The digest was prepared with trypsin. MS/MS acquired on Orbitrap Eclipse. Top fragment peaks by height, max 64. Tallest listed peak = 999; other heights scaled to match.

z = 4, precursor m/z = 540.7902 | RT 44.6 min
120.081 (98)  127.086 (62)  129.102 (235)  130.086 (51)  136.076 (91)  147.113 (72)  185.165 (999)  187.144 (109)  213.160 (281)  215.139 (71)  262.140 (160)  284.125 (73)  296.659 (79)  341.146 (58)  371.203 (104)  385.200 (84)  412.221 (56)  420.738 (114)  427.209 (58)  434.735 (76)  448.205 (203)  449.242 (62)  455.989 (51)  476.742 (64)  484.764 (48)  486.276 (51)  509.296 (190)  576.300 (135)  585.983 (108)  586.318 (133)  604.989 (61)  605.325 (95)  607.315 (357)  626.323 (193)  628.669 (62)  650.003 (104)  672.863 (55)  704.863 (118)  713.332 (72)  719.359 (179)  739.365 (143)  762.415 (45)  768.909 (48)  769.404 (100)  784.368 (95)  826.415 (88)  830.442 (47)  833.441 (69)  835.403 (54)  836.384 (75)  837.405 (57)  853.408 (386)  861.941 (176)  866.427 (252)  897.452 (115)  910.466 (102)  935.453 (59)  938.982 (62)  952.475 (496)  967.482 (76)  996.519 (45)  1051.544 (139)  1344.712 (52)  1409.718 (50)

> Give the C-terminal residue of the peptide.
That is lysine (K).

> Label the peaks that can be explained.
y(1) +K 147.113, y(2) +D 262.140, y(4) +GE 448.205, y(5) +K 576.300, y(6) +Y 739.365, y(7) +N 853.408, y(7)(2+) 427.209, y(8) +V 952.475, y(8)(2+) 476.742, y(9) +V 1051.544, y(12)(2+) +PM[Oxidation]I 704.863, y(13)(2+) +K 768.909, y(15)(2+) +GE 861.941, y(16)(2+) +P 910.466, y(16)(3+) 607.315, y(17)(2+) +G 938.982, y(17)(3+) 626.323, y(18)(3+) +A 650.003, b(2) +VI 213.160, b(10) 996.519, y(1)-H2O 129.102, y(1)-NH3 130.086, y(7)-H2O 835.403, y(7)-NH3 836.384, y(8)-NH3 935.453, y(12)-CH4SO 1344.712, y(12)-CH4SO(2+) 672.863, a(2) 185.165, int. PGE 284.125, int. GPGE 341.146, int. PGEK 412.221, int. KPM[Oxidation]I 486.276, Y immonium 136.076

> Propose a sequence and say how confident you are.
1) VIAGPGEKPM[Oxidation]IVVNYKGEDK	99%